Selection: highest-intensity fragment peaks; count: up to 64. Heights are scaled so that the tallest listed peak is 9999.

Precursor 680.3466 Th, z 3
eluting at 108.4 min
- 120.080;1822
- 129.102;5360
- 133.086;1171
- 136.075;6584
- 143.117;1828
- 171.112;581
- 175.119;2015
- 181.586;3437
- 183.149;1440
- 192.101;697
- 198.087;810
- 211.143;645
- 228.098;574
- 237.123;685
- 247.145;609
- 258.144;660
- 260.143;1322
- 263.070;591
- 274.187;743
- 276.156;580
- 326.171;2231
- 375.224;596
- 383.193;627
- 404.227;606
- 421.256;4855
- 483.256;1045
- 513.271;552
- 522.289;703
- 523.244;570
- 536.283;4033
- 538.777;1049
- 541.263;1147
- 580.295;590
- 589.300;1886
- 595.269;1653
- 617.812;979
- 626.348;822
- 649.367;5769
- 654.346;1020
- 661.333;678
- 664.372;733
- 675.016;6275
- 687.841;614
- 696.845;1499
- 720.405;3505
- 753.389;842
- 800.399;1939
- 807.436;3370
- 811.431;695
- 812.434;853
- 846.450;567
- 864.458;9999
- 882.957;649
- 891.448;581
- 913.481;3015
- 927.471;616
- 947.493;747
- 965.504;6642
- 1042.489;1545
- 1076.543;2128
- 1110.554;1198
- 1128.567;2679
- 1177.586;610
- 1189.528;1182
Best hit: no peptide assigned
Measured neutral mass: 2038.018 Da

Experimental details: Derived from Homo sapiens. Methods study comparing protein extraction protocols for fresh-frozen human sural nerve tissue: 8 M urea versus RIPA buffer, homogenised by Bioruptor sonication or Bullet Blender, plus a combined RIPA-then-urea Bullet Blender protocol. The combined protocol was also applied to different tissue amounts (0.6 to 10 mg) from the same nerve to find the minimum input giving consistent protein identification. Enzyme: trypsin. Note that the data were acquired on Orbitrap Eclipse with HCD fragmentation.